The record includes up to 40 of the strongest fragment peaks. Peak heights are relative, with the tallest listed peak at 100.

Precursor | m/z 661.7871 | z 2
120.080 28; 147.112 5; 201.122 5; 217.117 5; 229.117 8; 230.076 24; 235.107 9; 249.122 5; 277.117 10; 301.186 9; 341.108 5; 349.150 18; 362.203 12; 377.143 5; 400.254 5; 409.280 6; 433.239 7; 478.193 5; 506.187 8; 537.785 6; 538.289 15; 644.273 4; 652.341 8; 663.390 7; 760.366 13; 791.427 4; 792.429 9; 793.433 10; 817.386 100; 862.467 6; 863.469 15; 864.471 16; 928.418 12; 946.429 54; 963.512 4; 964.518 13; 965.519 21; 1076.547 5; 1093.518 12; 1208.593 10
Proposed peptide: GGDFEGVC[+125.0477]ASQK
Match confidence: almost certain
Alternatives: none close
Mods: N-ethylmaleimide on C8
Formula: C55H83N15O21S
Bond coverage: 7 of 11
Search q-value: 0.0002
Measured neutral mass: 1321.560 Da
Order not fixed by the main ion series: G1-D3, V7-C8, S10-Q11
Explained peaks: Imm-F at 120.080; y(1) at 147.112; b(3) at 230.076; internal-FE-28 at 249.122; internal-FE at 277.117; a(4) at 349.150; y(3) at 362.203; b(4) at 377.143; y(4) at 433.239; a(5) at 478.193; b(5) at 506.187; b(7)-18 at 644.273; y(6) at 760.366; y(7) at 817.386; y(8)-18 at 928.418; y(8) at 946.429
Likely interfering peptide: LDQTAEYVVGPK/2 at m/z 660.35, with b(2) at 229.117; y(3) at 301.186; y(4) at 400.254; y(7) at 791.427; y(8) at 862.467; y(9) at 963.512

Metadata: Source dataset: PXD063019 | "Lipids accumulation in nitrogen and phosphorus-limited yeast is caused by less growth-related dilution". Species listed for the study: Yarrowia lipolytica and Rhodotorula toruloides. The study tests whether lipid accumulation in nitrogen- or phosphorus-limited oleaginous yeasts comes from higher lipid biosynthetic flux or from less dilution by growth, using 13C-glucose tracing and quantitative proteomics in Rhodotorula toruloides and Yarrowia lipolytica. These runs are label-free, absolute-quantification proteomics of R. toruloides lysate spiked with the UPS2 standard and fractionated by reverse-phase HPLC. The sample: strain: IFO0880; material: cells; method: label-free data-dependent acquisition, Orbitrap Fusion Lumos. The digestion used trypsin. Fragmentation type: HCD.